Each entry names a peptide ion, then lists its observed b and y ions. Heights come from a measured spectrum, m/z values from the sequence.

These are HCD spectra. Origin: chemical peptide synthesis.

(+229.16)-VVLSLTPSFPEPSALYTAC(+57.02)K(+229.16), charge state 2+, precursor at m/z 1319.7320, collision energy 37
428.307;100 (b2)
628.423;97 (b4)
842.555;89 (b6)
329.239;73 (b1)
541.391;67 (b3)
741.507;64 (b5)
1239.661;40 (y9)
708.391;37 (y4)
871.455;34 (y5)
536.306;32 (y2)
607.344;29 (y3)
376.276;24 (y1)
1465.756;24 (y11)
984.539;14 (y6)
1055.576;10 (y7)
1026.640;7 (b8)
1796.909;7 (y14)
1173.708;6 (b9)
1142.608;4 (y8)
733.382;3 (y11²⁺)

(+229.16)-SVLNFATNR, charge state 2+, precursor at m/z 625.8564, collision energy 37
643.398;100 (b4)
790.466;54 (b5)
175.119;38 (y1)
416.271;38 (b2)
529.355;37 (b3)
861.503;36 (b6)
317.202;34 (b1)
835.442;33 (y7)
934.510;29 (y8)
1076.594;22 (b8)
722.358;19 (y6)
608.315;14 (y5)
962.551;11 (b7)
461.247;9 (y4)
390.210;6 (y3)
289.162;5 (y2)

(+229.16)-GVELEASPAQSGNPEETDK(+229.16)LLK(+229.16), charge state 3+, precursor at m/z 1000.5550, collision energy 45
515.303;100 (b3)
757.429;85 (b5)
628.387;48 (b4)
828.466;40 (b6)
287.192;37 (b1)
386.260;35 (b2)
376.276;33 (y1)
915.498;32 (b7)
489.360;17 (y2)
602.444;11 (y3)
480.355;10 (y4²⁺)
959.702;8 (y4)
1083.588;5 (b9)
765.961;3 (y9²⁺)
1530.914;3 (y9)
588.392;2 (y6²⁺)
652.913;2 (y7²⁺)
1012.551;2 (b8)
1074.729;2 (y5)
1175.776;2 (y6)
1211.647;2 (b10)
1304.819;2 (y7)

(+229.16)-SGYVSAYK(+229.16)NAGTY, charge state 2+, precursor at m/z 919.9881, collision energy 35
537.287;100 (b3)
636.355;59 (b4)
794.425;52 (b6)
714.898;49 (b9²⁺)
723.387;49 (b5)
317.202;40 (b1)
374.224;38 (b2)
657.877;29 (b8²⁺)
882.488;23 (y6)
957.488;23 (b7)
750.417;22 (b10²⁺)
778.927;19 (b11²⁺)
829.451;11 (b12²⁺)
1045.552;11 (y7)
1203.621;8 (y9)
1302.689;7 (y10)
182.081;6 (y1)

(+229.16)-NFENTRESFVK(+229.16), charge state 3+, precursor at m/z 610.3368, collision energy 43
376.276;100 (y1)
344.213;58 (b1)
475.344;45 (y2)
620.324;41 (b3)
491.282;32 (b2)
734.367;25 (b4)
709.445;23 (y4)
838.487;21 (y5)
622.413;19 (y3)
605.343;11 (y8²⁺)
835.415;11 (b5)
496.262;10 (b6²⁺)
677.833;7 (b9²⁺)
743.399;6 (y10²⁺)
548.322;5 (y7²⁺)
604.299;5 (b8²⁺)
727.367;4 (b10²⁺)
497.798;3 (y6²⁺)
560.783;3 (b7²⁺)
669.864;2 (y9²⁺)

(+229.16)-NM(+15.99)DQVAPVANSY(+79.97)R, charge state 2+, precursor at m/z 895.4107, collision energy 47
344.213;100 (b1)
175.119;98 (y1)
886.382;47 (y7)
505.181;29 (y3)
418.149;26 (y2)
690.261;26 (y5)
734.334;25 (b4)
606.275;23 (b3)
957.419;21 (y8)
619.224;16 (y4)
1056.487;9 (y9)
833.402;8 (b5)
904.440;8 (b6)
1184.546;5 (y10)

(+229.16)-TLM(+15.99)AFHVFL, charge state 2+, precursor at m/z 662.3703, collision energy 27
662.366;100 (y5)
473.755;63 (b6²⁺)
523.289;51 (b7²⁺)
596.823;22 (b8²⁺)
809.443;6 (b5)
515.298;3 (y4)
946.502;3 (b6)
279.170;2 (y2)
378.239;1 (y3)
591.337;1 (b3)

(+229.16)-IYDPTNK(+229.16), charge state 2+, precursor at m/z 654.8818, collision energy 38
688.419;100 (y4)
621.345;89 (b3)
343.254;36 (b1)
376.276;20 (y1)
490.319;13 (y2)
506.318;12 (b2)
966.509;9 (y6)
591.366;7 (y3)
803.446;7 (y5)
344.713;2 (y4²⁺)
819.445;2 (b5)
933.488;2 (b6)

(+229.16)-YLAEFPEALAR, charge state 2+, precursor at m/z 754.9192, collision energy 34
393.234;100 (b1)
706.397;82 (b4)
853.466;81 (b5)
430.277;64 (y4)
175.119;62 (y1)
506.318;59 (b2)
803.441;55 (y7)
1003.521;53 (y9)
1116.605;50 (y10)
577.355;40 (b3)
656.373;35 (y6)
1079.561;26 (b7)
932.484;22 (y8)
1150.598;19 (b8)
1263.682;9 (b9)
1334.719;9 (b10)
246.156;7 (y2)
359.240;4 (y3)
559.320;3 (y5)

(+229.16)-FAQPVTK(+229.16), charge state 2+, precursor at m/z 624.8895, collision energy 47
377.239;100 (b1)
376.276;74 (y1)
448.276;60 (b2)
673.445;60 (y4)
477.323;44 (y2)
576.334;35 (b3)
772.456;3 (b5)
872.540;2 (y6)

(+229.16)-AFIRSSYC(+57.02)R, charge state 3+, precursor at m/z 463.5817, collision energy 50
301.207;100 (b1)
175.119;95 (y1)
448.276;56 (b2)
672.277;16 (y5)
359.234;14 (b4²⁺)
335.150;11 (y2)
561.360;9 (b3)
585.245;7 (y4)
498.213;6 (y3)
293.126;2 (y4²⁺)
446.266;2 (b6²⁺)
402.750;1 (b5²⁺)

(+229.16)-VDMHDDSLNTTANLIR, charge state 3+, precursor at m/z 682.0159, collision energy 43
444.266;100 (b2)
575.306;67 (b3)
471.713;49 (b6²⁺)
414.200;34 (b5²⁺)
175.119;23 (y1)
902.505;21 (y8)
356.686;20 (b4²⁺)
515.229;16 (b7²⁺)
788.462;13 (y7)
687.415;12 (y6)
586.367;11 (y5)
712.365;7 (b4)
329.239;6 (b1)
515.330;6 (y4)
1102.621;5 (y10)
288.203;4 (y2)
401.287;4 (y3)
827.392;4 (b5)
1015.589;4 (y9)
942.419;3 (b6)
1332.675;3 (y12)
571.771;2 (b8²⁺)
628.793;2 (b9²⁺)
1217.648;2 (y11)

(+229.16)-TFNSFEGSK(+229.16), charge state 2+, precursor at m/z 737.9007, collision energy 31
520.329;100 (y3)
955.472;84 (b6)
1144.584;82 (y8)
997.515;71 (y7)
331.218;69 (b1)
883.472;57 (y6)
649.372;53 (y4)
796.440;47 (y5)
592.329;46 (b3)
679.361;43 (b4)
478.286;40 (b2)
376.276;39 (y1)
826.430;29 (b5)
1099.526;21 (b8)
1012.494;9 (b7)
463.308;8 (y2)

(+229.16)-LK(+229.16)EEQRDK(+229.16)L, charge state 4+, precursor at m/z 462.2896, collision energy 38
444.777;100 (y5²⁺)
479.802;100 (b4²⁺)
415.281;39 (b3²⁺)
489.360;30 (y2)
453.266;26 (b7³⁺)
604.387;22 (y3)
350.760;18 (b2²⁺)
509.298;17 (y6²⁺)
501.968;16 (y8³⁺)
543.832;9 (b5²⁺)
343.254;7 (b1)
573.819;7 (y7²⁺)
132.102;6 (y1)
414.924;6 (b6³⁺)
679.396;5 (b7²⁺)
380.748;3 (y4²⁺)